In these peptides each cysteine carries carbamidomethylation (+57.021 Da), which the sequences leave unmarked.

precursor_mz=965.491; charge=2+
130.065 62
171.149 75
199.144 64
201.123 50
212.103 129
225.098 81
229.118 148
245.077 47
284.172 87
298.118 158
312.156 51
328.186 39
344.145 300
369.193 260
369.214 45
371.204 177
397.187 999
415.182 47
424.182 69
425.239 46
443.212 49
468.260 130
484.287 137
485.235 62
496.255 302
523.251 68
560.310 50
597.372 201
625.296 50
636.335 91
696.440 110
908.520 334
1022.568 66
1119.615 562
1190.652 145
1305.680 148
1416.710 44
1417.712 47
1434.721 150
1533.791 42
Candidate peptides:
1) [Gln->pyro-Glu]-QWVVEDAPNPDVLLSHK (0.99)
Modified residues: cyclisation to pyroglutamate on the N-terminus; Formula: C88H132N22O27; Theoretical neutral mass: 1928.9632 Da; Explained intensity: 97%; Species: Homo sapiens; Measured neutral mass: 1928.967 Da
Matched peaks: int. VV-CO = 171.149 | int. VV = 199.144 | int. LS = 201.123 | int. PN = 212.103 | int. SH = 225.098 | int. VE = 229.118 | int. ED = 245.077 | y2 = 284.172 | b2 = 298.118 | int. PDV = 312.156 | int. VVE = 328.186 | int. VED = 344.145 | a3 = 369.193 | y3 = 371.204 | b3 = 397.187 | int. VEDA = 415.182 | int. PNPD = 424.182 | int. PDVL = 425.239 | int. VVED = 443.212 | a4 = 468.260 | y4 = 484.287 | b4 = 496.255 | int. PNPDV = 523.251 | y10 2+ = 560.310 | y5 = 597.372 | b5 = 625.296 | int. PNPDVL = 636.335 | y6 = 696.440 | y8 = 908.520 | y9 = 1022.568 | y10 = 1119.615 | y11 = 1190.652 | y12 = 1305.680 | y13-H2O = 1416.710 | y13-H2O iso1 = 1417.712 | y13 = 1434.721 | y14 = 1533.791

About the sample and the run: Sample from Homo sapiens. The technique used to fragment the peptides was HCD.